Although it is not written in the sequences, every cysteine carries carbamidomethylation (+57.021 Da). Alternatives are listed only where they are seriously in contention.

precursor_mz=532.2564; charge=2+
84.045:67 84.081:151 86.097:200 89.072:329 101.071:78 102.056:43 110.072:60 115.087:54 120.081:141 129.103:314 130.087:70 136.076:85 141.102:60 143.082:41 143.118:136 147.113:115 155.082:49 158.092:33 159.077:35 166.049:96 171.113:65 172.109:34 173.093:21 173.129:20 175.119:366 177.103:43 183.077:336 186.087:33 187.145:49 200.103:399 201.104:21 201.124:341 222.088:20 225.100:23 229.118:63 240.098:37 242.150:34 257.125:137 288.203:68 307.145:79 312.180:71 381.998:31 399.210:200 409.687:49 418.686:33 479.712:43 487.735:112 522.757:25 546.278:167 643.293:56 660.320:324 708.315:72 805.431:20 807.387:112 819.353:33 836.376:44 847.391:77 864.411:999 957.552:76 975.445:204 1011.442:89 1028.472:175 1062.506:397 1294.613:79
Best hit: AQGFNFSHR
Confidence: 0.99
Modifications: none
Chemical formula: C47H66N16O13
Precursor error: -1.2 ppm
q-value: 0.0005
Organism: Verticillium dahliae
Fragment matches: 175.119 [y1], 312.180 [y2], 399.210 [y3], 546.278 [y4], 660.320 [y5], 807.387 [y6], 864.411 [y7], 200.103 [b2], 257.125 [b3], 158.092 [y1-NH3], 643.293 [y5-NH3], 847.391 [y7-NH3], 975.445 [y8-NH3], 487.735 [y8-H2O 2+], 183.077 [b2-NH3], 240.098 [b3-NH3], 172.109 [a2], 186.087 [QG internal], 225.100 [SH internal], 84.045 [immonium Q-NH3], 101.071 [immonium Q], 110.072 [immonium H], 120.081 [immonium F]

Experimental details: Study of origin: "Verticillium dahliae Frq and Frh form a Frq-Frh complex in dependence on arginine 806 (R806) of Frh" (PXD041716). Species: Verticillium dahliae JR2. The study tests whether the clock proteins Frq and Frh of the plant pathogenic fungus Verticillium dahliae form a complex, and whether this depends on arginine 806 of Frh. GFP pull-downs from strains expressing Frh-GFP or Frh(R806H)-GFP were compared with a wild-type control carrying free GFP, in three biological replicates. Conditions of this sample: strain: JR2; material: mycelium; medium: simulated xylem medium; time: 2 days; extract: GFP pull-down eluate. Enzyme used for proteolysis: trypsin. Instrument for these spectra: Q Exactive HF. These are deconvoluted peaks, so an ion of higher charge, the precursor included, can appear at its 1+ m/z.